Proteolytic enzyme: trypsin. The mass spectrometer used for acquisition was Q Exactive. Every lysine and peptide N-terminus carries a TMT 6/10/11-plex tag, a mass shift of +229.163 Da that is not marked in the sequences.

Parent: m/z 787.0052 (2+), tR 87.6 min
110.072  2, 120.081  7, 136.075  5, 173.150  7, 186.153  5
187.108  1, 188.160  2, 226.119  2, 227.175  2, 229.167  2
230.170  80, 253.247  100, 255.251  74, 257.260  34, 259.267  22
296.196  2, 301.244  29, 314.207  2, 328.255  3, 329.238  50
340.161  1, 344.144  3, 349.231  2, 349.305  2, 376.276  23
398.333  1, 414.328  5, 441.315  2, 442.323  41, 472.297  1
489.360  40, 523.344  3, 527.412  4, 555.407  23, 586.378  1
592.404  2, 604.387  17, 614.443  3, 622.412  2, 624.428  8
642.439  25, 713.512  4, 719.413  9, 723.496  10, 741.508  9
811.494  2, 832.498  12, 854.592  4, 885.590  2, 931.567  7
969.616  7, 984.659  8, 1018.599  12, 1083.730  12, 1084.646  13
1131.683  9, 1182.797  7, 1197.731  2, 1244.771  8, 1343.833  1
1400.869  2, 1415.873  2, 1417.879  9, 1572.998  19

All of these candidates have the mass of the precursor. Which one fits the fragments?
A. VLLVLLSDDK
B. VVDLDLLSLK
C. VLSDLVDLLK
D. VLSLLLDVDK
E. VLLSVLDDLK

E, i.e. VLLSVLDDLK.

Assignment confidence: secure
Assigned peaks: tag ion at 230.170, b1+ at 329.238, b2+ at 442.323, y2+ at 489.360, a1+ at 301.244, b4+ at 642.439, b3+ at 555.407, y1+ at 376.276, parent+ at 1572.998, y3+ at 604.387, b8+ at 1084.646, y7+ at 1018.599, y5+ at 832.498, b5-H2O+ at 723.496, b5+ at 741.508, y4+ at 719.413, y8+ at 1131.683, b4-H2O+ at 624.428, y9+ at 1244.771, b7+ at 969.616, y6+ at 931.567, a2+ at 414.328, a3+ at 527.412, b6+ at 854.592, a5+ at 713.512, internal LDD at 344.144, a4+ at 614.443, internal LLS at 314.207, b9+ at 1197.731, internal LLS-H2O at 296.196, internal LL at 227.175, internal SV at 187.108, y3-H2O+ at 586.378